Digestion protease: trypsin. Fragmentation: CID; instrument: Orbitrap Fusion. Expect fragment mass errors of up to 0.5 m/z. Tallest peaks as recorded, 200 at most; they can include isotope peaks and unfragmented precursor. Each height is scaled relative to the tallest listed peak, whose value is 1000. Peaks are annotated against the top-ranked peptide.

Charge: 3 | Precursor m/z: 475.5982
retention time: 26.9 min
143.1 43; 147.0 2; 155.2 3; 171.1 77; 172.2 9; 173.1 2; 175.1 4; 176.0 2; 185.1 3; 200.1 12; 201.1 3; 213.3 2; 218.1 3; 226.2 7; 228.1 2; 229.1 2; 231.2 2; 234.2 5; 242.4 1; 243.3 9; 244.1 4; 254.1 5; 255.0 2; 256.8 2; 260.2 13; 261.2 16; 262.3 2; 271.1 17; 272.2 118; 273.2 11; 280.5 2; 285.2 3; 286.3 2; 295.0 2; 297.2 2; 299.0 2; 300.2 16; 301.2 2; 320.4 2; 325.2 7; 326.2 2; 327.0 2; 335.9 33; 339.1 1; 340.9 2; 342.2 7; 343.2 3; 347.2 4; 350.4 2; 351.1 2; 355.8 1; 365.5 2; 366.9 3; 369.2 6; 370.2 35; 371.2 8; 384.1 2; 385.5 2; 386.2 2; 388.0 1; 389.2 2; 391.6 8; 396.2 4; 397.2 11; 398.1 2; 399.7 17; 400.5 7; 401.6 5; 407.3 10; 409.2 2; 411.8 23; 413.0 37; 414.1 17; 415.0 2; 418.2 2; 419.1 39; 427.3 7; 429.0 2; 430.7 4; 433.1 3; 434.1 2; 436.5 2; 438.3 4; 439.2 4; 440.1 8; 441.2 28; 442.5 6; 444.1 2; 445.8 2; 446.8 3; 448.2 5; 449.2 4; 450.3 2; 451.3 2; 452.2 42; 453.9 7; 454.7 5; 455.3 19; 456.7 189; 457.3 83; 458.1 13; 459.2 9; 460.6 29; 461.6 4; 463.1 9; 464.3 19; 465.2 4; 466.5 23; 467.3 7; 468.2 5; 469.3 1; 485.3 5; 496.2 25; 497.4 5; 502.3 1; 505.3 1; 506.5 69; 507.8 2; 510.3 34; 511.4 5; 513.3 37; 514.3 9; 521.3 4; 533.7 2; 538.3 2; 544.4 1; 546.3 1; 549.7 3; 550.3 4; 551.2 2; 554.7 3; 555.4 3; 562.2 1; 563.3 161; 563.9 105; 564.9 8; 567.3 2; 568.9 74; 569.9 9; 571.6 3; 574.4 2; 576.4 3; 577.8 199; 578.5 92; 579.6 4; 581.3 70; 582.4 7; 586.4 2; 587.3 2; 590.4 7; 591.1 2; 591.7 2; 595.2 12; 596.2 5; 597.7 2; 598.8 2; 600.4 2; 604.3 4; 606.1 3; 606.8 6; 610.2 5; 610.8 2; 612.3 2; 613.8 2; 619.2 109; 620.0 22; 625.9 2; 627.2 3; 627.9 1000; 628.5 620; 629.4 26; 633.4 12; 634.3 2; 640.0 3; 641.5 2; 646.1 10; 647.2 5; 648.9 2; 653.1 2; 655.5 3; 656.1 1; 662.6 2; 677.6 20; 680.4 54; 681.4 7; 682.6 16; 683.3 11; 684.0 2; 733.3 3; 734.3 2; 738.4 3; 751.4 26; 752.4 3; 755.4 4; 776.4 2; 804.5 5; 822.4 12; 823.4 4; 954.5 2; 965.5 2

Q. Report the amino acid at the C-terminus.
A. Arginine, R.

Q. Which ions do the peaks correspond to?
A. 335.9: y5++; 456.7: y7++; 506.5: y8++; 563.3: y9++; 627.9: y10++; 419.1: y10+++; 677.6: y11++; 452.2: y11+++; 171.1: b2+; 513.3: b5+; 619.2: y10-H2O++; 496.2: b5-NH3+; 143.1: a2+; 272.2: a3+; 497.4: b5-NH3+ isotope; 514.3: b5+ isotope

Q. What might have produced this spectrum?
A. {"AVENVNQPIRER": "99%"}

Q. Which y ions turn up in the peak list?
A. y5, y7, y8, y9, y10 and y11.

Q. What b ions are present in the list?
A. b2 and b5.